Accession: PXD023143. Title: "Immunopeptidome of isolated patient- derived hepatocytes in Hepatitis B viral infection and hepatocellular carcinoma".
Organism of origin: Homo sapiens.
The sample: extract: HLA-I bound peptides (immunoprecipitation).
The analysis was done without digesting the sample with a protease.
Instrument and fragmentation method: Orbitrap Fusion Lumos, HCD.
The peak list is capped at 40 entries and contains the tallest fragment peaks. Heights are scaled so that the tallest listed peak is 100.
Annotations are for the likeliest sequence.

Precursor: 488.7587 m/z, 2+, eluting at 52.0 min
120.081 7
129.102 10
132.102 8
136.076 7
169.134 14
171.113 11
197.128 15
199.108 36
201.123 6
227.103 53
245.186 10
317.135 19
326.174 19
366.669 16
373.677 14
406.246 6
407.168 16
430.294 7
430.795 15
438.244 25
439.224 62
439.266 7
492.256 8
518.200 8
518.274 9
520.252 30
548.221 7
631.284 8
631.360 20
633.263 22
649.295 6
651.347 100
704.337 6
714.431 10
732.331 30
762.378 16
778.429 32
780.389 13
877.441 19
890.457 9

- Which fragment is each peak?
  132.10 y1 | 245.19 y2 | 439.27 y4 | 651.35 y6 | 780.39 y7 | 877.44 y8 | 439.22 y8++ | 197.13 b2 | 326.17 b3 | 732.33 b7 | 366.67 b7++ | 762.38 y7-H2O | 169.13 a2 | 704.34 a7 | 199.11 int. PE-CO | 227.10 int. PE | 407.17 int. PDGH | 520.25 int. PDGHI | 633.26 int. PEPDGH

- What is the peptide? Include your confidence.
  VPEPDGHII
Match confidence: very high

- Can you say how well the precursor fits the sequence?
  The calculated m/z comes out at 488.7585, for an error of +0.3 ppm.